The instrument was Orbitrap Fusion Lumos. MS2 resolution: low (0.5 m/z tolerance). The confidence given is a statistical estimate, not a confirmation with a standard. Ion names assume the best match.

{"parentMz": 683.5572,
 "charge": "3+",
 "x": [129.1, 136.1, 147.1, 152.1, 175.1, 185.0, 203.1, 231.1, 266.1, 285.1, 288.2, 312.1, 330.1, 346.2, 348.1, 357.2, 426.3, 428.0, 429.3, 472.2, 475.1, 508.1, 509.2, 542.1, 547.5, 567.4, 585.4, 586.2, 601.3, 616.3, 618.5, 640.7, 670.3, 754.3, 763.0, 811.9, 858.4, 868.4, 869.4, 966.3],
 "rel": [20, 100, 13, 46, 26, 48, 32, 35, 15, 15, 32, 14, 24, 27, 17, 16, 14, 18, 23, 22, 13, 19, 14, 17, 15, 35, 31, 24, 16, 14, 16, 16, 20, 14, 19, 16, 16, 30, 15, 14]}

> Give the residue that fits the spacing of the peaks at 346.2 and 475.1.
The observed gap, 128.9, agrees with the residue mass of glutamate (E), 129.0.

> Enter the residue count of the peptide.
Residue count: 15.

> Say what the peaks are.
175.1 (y1) | 288.2 (y2) | 231.1 (b2) | 346.2 (b3) | 475.1 (b4) | 357.2 (y3-H3PO4) | 472.2 (y4-H3PO4) | 601.3 (y5-H3PO4) | 203.1 (a2)

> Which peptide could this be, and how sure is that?
DDDEFHKS[Phospho]ES[Phospho]EDS[Phospho]IR [high]

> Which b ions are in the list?
b2, b3 and b4.

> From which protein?
Sodium channel protein type 1 subunit alpha (Scn1a, A2APX8), residues 516 to 530.

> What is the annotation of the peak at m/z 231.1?
At m/z 231.1: b2, corresponding to the first 2 residues (DD), charge 1+.

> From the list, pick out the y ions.
y1 and y2.